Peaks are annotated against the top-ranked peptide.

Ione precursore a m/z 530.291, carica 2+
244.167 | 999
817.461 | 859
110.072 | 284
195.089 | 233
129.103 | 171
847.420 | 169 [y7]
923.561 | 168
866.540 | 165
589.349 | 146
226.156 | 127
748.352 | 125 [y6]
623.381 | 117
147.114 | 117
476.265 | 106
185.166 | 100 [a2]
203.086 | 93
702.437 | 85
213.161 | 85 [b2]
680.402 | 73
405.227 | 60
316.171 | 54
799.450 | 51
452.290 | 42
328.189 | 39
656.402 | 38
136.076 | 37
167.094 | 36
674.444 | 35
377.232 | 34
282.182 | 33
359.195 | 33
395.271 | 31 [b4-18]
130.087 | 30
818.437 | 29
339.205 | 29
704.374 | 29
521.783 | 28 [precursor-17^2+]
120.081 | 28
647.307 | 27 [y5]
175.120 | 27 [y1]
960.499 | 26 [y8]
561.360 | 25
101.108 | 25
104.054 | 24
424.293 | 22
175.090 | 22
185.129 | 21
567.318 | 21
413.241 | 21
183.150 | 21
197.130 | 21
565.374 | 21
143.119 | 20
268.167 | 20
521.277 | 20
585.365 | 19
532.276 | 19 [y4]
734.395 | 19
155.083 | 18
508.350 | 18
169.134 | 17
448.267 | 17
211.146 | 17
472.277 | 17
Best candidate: VLVTDDEIR
Probability: 0.90
Next best: n/a
Molecular formula: C45H78N12O17; Cleavages seen: 6 of 8; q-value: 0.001; Protein match: Peptidylprolyl isomerase (C3Y92_09950, A0A4P6I182); Protein positions: 154-162; Neutral mass: 1058.567 Da
Likely co-fragmented peptide: HGPIALIDPK/2 at m/z 530.82, with y1 147.114, b2 195.089, y2 244.167, y3 359.195, b4 405.227, y4 472.277, b5 476.265, y5 585.365, b6 589.349, y6 656.402, b7 702.437, b8 817.461, y8 866.540, y9 923.561

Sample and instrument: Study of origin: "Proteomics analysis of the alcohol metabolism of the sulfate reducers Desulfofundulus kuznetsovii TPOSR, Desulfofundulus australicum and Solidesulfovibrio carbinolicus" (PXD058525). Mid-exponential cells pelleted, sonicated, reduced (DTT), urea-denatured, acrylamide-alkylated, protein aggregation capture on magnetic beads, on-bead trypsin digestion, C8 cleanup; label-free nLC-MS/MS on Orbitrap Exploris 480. Recorded for this sample: material: cells; genotype: wild type; treatment: electron donor: methanol; dose: 20 mM; medium: sulfate basal medium with cobalt and vitamin B12; time: mid-exponential phase. Proteolysis: trypsin. Peptides were fragmented with HCD and the spectra were recorded on Orbitrap Exploris 480.